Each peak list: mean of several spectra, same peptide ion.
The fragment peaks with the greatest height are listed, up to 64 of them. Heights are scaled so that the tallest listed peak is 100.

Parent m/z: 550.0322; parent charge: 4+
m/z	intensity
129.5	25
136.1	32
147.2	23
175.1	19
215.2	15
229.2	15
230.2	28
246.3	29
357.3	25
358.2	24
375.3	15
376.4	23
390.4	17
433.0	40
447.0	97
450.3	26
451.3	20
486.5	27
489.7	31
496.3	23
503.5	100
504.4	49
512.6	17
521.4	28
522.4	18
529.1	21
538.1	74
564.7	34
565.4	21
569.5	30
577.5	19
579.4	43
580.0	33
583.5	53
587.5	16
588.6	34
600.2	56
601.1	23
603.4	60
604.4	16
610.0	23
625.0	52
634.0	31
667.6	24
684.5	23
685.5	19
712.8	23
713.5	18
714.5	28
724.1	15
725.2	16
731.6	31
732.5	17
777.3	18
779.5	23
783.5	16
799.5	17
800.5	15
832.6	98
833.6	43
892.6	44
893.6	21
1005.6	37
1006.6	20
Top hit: DSHRPWLLC(+57.02)TVTQVEEVK
Confidence in the match: near certain, 99%
Mods: carbamidomethylation on C9
Elemental formula: C96H153N27O30S
Matched intensity: 52%
Bonds covered: 13 of 17
Matched peaks:
147.2 → y1
175.1 → a2
246.3 → y2
357.3 → y3-H2O
375.3 → y3
390.4 → b6^2
447.0 → b7^2
489.7 → b12^3
496.3 → b4
503.5 → b8^2
504.4 → y4
583.5 → b9^2
603.4 → y5
604.4 → y5+i
625.0 → b10-H2O^2
634.0 → b10^2
714.5 → y6-NH3
725.2 → b12-H2O^2
731.6 → y6
732.5 → y6+i
779.5 → b6
832.6 → y7
833.6 → y7+i
892.6 → b7
893.6 → b7+i
1005.6 → b8
1006.6 → b8+i

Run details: The material is from Zea mays. Peptide fragmentation: HCD. Fragment masses are of low resolution, good to about 0.5 m/z.